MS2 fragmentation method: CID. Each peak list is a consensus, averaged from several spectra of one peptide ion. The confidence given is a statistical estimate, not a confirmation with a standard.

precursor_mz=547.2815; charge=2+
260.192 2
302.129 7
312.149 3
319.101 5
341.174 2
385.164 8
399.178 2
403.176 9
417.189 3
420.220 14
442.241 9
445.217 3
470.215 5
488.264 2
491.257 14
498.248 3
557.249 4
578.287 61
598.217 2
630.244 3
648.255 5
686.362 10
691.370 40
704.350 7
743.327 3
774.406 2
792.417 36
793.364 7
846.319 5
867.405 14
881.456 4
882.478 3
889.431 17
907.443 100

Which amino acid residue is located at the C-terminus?
K, lysine.

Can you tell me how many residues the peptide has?
Residue count: 10.

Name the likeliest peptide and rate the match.
SVDTISAC(+57.02)LK
Probability: 0.99

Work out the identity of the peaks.
260.19 [y2], 420.22 [y3], 491.26 [y4], 578.29 [y5], 691.37 [y6], 792.42 [y7], 907.44 [y8], 302.13 [b3], 403.18 [b4], 774.41 [y7-H2O], 889.43 [y8-H2O], 445.22 [y8-H2O++], 385.16 [b4-H2O], 498.25 [b5-H2O], 319.10 [int SAC(+57.02)], 417.19 [int DTIS]

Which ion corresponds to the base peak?
m/z 907.443 is identified as y8, representing the last 8 residues (DTISACLK), charge 1+.

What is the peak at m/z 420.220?
The annotation at m/z 420.220 is y3, which stands for the last 3 residues (CLK), charge 1+.